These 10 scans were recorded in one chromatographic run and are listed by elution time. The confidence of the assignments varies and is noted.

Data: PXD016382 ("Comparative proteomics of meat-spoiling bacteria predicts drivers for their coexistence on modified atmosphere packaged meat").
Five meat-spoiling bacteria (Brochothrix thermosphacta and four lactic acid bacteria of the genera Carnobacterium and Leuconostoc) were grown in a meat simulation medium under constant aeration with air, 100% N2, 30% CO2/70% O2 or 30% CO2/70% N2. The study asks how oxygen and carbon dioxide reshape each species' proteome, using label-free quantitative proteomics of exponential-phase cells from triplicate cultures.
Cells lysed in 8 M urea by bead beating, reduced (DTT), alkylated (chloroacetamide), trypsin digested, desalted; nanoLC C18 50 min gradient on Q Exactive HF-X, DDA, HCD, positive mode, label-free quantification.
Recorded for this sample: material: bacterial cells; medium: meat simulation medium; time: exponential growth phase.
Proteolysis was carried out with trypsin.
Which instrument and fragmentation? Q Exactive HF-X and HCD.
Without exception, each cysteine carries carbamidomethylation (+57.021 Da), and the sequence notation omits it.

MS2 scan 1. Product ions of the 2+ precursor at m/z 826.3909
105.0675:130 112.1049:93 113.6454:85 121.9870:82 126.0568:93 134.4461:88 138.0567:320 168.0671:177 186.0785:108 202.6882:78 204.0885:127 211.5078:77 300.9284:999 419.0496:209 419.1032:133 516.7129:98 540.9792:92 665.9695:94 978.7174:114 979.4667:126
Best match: no reliable match

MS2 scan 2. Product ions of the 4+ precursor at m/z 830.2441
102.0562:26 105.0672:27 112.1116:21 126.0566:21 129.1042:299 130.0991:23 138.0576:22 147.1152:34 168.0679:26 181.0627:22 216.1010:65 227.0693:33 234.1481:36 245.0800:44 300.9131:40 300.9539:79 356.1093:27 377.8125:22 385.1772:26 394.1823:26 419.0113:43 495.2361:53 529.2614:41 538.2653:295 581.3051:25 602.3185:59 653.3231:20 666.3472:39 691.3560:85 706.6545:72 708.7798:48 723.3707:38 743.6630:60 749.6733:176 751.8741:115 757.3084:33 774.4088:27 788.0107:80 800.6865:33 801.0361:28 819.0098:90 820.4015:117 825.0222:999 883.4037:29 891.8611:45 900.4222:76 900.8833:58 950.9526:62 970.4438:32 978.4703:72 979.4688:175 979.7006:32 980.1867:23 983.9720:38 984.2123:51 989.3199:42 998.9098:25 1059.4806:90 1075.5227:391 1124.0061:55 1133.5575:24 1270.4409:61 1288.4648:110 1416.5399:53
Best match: unknown

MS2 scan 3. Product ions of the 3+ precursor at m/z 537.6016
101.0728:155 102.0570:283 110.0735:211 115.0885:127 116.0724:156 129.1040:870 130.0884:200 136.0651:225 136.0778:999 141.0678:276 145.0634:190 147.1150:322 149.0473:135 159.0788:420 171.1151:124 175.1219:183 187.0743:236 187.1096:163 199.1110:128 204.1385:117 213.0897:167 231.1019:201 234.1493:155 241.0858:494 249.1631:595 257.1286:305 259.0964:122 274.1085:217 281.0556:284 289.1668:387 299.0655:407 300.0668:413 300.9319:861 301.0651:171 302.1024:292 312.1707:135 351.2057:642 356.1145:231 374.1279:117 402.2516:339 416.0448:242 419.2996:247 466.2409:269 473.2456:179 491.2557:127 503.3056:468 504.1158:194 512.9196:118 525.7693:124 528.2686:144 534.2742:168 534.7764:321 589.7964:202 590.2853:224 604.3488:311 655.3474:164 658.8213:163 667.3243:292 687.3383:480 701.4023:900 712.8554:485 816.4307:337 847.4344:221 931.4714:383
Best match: GEDIQHPCEIKER - toss-up
Ions assigned:
101.0728 155 imm Q
102.0570 283 imm E
110.0735 211 imm H
115.0885 127 unknown
116.0724 156 unknown
129.1040 870 unknown
130.0884 200 unknown
136.0651 225 unknown
136.0778 999 unknown
141.0678 276 unknown
145.0634 190 unknown
147.1150 322 unknown
149.0473 135 unknown
159.0788 420 a2
171.1151 124 unknown
175.1219 183 y1
187.0743 236 b2
187.1096 163 unknown
199.1110 128 unknown
204.1385 117 unknown
213.0897 167 unknown
231.1019 201 unknown
234.1493 155 unknown
241.0858 494 unknown
249.1631 595 unknown
257.1286 305 unknown
259.0964 122 unknown
274.1085 217 a3
281.0556 284 unknown
289.1668 387 unknown
299.0655 407 unknown
300.0668 413 unknown
300.9319 861 unknown
301.0651 171 unknown
302.1024 292 b3
312.1707 135 unknown
351.2057 642 unknown
356.1145 231 unknown
374.1279 117 unknown
402.2516 339 unknown
416.0448 242 unknown
419.2996 247 unknown
466.2409 269 y7²⁺
473.2456 179 unknown
491.2557 127 unknown
503.3056 468 unknown
504.1158 194 unknown
512.9196 118 unknown
525.7693 124 y8-H2O²⁺
528.2686 144 unknown
534.2742 168 unknown
534.7764 321 y8²⁺
589.7964 202 y9-H2O²⁺
590.2853 224 y9-NH3²⁺
604.3488 311 unknown
655.3474 164 y10²⁺
658.8213 163 unknown
667.3243 292 unknown
687.3383 480 unknown
701.4023 900 unknown
712.8554 485 y11²⁺
816.4307 337 y6-H2O
847.4344 221 unknown
931.4714 383 y7
Looks chimeric with: EEDPTTINR (2+), giving b2 259.0964, y2 289.1668, b3 374.1279, y3 402.2516, y5 604.3488, y6 701.4023

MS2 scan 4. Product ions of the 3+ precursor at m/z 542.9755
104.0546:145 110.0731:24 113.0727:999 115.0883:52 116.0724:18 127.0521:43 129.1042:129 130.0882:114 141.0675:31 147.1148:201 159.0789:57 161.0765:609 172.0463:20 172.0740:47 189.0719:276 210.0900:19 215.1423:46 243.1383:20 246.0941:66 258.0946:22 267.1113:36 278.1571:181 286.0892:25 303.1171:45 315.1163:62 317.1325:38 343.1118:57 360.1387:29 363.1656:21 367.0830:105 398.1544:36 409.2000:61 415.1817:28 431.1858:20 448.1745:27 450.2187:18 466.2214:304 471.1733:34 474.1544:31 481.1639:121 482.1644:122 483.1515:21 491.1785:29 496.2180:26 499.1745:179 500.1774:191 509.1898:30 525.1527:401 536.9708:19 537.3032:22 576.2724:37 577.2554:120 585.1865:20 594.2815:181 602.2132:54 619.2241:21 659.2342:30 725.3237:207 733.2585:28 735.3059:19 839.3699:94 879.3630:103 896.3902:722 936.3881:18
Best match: no confident match

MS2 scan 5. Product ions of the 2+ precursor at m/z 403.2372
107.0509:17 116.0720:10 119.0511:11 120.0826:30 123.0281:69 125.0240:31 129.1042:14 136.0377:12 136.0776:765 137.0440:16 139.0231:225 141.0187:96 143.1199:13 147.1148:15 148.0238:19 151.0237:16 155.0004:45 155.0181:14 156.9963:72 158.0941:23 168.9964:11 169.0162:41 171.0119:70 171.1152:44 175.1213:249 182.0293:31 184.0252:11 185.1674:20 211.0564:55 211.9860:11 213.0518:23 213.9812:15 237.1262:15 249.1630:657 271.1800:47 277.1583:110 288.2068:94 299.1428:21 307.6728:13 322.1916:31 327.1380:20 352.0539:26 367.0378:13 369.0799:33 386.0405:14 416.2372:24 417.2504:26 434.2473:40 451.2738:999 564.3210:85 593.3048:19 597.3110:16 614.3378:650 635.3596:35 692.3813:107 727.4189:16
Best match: LGAFIER - very likely; else LGAFEIR - long shot
The order of two neighbouring residues is in doubt.
Chemical formula: C37H60N10O10
Ions assigned for the first candidate:
107.0509 17 unknown
116.0720 10 unknown
119.0511 11 unknown
120.0826 30 imm F
123.0281 69 unknown
125.0240 31 unknown
129.1042 14 unknown
136.0377 12 unknown
136.0776 765 unknown
137.0440 16 unknown
139.0231 225 unknown
141.0187 96 unknown
143.1199 13 a2
147.1148 15 unknown
148.0238 19 unknown
151.0237 16 unknown
155.0004 45 unknown
155.0181 14 unknown
156.9963 72 unknown
158.0941 23 y1-NH3
168.9964 11 unknown
169.0162 41 unknown
171.0119 70 unknown
171.1152 44 b2
175.1213 249 y1
182.0293 31 unknown
184.0252 11 unknown
185.1674 20 unknown
211.0564 55 unknown
211.9860 11 unknown
213.0518 23 unknown
213.9812 15 unknown
237.1262 15 unknown
249.1630 657 unknown
271.1800 47 unknown
277.1583 110 unknown
288.2068 94 unknown
299.1428 21 unknown
307.6728 13 unknown
322.1916 31 unknown
327.1380 20 unknown
352.0539 26 unknown
367.0378 13 unknown
369.0799 33 unknown
386.0405 14 unknown
416.2372 24 unknown
417.2504 26 y3
434.2473 40 unknown
451.2738 999 unknown
564.3210 85 y4
593.3048 19 unknown
597.3110 16 unknown
614.3378 650 unknown
635.3596 35 y5
692.3813 107 y6
727.4189 16 unknown

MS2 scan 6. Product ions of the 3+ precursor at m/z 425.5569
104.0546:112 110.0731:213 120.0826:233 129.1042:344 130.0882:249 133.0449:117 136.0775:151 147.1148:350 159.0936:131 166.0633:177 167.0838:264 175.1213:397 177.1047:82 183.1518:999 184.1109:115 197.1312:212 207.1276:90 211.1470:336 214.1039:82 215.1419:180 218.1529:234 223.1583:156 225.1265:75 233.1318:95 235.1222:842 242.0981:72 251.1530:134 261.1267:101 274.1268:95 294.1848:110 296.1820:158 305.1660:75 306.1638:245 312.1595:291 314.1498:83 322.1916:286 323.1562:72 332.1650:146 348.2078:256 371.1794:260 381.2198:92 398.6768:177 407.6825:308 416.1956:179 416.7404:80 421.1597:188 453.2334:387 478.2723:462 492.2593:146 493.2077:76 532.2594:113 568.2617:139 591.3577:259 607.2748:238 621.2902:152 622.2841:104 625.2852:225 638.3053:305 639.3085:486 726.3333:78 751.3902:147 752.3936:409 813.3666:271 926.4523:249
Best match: no confident match

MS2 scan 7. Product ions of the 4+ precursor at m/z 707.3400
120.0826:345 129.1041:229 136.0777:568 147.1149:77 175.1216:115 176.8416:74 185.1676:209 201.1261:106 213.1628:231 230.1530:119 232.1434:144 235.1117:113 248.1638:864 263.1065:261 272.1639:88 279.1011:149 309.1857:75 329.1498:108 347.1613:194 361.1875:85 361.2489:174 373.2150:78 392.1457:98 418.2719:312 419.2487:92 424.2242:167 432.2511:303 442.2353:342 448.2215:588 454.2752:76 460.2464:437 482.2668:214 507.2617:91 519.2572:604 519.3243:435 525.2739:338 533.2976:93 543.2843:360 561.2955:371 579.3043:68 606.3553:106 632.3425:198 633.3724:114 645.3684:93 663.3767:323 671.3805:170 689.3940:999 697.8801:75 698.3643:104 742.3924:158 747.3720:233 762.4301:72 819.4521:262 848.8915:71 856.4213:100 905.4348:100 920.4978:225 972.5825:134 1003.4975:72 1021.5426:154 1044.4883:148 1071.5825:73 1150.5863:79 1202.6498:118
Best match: unidentified

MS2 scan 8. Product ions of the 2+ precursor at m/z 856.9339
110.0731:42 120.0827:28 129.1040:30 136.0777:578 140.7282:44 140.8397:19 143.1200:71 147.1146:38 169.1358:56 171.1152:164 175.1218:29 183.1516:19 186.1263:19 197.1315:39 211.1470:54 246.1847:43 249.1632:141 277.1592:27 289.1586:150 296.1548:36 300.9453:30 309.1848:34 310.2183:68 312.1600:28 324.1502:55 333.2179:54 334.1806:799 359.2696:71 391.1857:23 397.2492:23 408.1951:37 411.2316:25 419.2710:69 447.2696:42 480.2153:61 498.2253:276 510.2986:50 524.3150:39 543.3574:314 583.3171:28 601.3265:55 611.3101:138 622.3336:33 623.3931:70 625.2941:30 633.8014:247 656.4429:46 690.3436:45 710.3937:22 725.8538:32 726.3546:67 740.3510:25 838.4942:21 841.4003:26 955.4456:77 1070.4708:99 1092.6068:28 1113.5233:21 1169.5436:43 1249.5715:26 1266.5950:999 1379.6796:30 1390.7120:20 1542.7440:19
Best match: AVYIPVDNTEIYCR - near certain
Chemical formula: C76H117N19O24S
Ions assigned:
110.0731 42 unknown
120.0827 28 unknown
129.1040 30 unknown
136.0777 578 imm Y
140.7282 44 unknown
140.8397 19 unknown
143.1200 71 a2
147.1146 38 unknown
169.1358 56 int. PV-CO
171.1152 164 b2
175.1218 29 y1
183.1516 19 int. IP-CO
186.1263 19 unknown
197.1315 39 int. PV
211.1470 54 int. IP
246.1847 43 unknown
249.1632 141 int. YI-CO
277.1592 27 int. YI
289.1586 150 unknown
296.1548 36 unknown
300.9453 30 unknown
309.1848 34 unknown
310.2183 68 int. IPV
312.1600 28 int. PVD
324.1502 55 unknown
333.2179 54 unknown
334.1806 799 b3
359.2696 71 unknown
391.1857 23 unknown
397.2492 23 unknown
408.1951 37 unknown
411.2316 25 unknown
419.2710 69 a4
447.2696 42 b4
480.2153 61 unknown
498.2253 276 unknown
510.2986 50 unknown
524.3150 39 unknown
543.3574 314 unknown
583.3171 28 unknown
601.3265 55 unknown
611.3101 138 y4
622.3336 33 unknown
623.3931 70 unknown
625.2941 30 y10-NH3²⁺
633.8014 247 y10²⁺
656.4429 46 unknown
690.3436 45 y11²⁺
710.3937 22 unknown
725.8538 32 unknown
726.3546 67 unknown
740.3510 25 y5
838.4942 21 unknown
841.4003 26 y6
955.4456 77 y7
1070.4708 99 y8
1092.6068 28 unknown
1113.5233 21 unknown
1169.5436 43 y9
1249.5715 26 y10-NH3
1266.5950 999 y10
1379.6796 30 y11
1390.7120 20 unknown
1542.7440 19 y12

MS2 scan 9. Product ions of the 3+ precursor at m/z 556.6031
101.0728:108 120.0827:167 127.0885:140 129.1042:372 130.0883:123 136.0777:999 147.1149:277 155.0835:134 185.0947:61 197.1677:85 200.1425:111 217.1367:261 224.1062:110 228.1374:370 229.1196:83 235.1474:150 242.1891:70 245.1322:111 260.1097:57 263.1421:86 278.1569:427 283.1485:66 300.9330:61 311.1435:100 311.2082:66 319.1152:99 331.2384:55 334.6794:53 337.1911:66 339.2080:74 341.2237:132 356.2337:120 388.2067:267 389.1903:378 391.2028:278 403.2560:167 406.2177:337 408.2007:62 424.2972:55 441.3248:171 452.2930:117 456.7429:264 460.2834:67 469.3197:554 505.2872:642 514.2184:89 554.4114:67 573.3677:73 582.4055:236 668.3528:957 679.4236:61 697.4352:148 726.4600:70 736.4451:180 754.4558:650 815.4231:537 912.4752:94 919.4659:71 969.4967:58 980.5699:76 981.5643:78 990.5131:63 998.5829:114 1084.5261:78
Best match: unidentified

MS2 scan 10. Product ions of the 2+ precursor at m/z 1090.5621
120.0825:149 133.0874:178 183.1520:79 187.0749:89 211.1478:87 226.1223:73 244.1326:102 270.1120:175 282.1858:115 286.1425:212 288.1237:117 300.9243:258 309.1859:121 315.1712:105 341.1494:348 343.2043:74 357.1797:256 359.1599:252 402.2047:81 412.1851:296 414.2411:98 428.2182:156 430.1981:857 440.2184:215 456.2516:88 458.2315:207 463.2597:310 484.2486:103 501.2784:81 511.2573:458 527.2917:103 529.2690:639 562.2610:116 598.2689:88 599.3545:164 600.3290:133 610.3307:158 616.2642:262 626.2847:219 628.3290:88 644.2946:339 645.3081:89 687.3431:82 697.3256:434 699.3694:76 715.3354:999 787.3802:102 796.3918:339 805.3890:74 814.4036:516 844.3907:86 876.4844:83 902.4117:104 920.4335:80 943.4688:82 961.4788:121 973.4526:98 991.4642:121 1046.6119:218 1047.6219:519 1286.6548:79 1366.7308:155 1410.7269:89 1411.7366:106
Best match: no reliable match